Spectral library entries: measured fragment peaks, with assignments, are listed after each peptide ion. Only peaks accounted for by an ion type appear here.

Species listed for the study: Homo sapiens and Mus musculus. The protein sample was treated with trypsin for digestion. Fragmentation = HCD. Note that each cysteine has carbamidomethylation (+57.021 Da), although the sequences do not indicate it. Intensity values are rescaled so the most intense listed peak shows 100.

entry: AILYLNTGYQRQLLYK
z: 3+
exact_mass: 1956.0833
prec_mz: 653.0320
mzs: [101.071,129.103,130.087,136.076,147.113,157.134,185.129,199.180,227.175,249.160,277.154,298.213,310.177,390.239,423.260,692.371,748.915,830.448,886.985,1168.644,1383.738]
intensities: [4,18,10,56,24,100,52,23,32,41,25,13,28,4,4,5,23,26,13,5,6]
ann: ["imm. Q","y1-H2O+","y1-NH3+","imm. Y","y1+","a2+","b2+","int. IL-CO","int. IL","int. LY-CO","int. LY","b3+","y2+","int. ILY","y3+","y11++","y12++","y13++","y14++","y9+","y11+"]
How sure: firm, 99%